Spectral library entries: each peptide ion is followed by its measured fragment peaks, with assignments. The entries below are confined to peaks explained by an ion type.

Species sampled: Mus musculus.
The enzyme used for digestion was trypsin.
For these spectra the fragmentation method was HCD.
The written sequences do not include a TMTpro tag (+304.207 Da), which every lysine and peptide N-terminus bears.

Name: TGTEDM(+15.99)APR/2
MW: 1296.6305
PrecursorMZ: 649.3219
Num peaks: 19
175.119 4 y1+
255.145 9 y2-NH3+
272.172 3 y2+
305.215 2 cleaved tag
343.209 3 y3+
406.262 2 b1+
426.246 19 y4-CH4SO+
490.244 8 y4+
541.273 2 y5-CH4SO+
617.323 100 prec-CH4SO++
640.320 4 prec-H2O++
693.374 3 b4+
780.405 4 a5+
808.400 15 b5+
828.384 3 y8-CH4SO+
891.437 2 b6-CH4SO+
962.476 4 b7-CH4SO+
1026.471 2 b7+
1105.510 4 b8-H2O+
Estimated probability: 0.99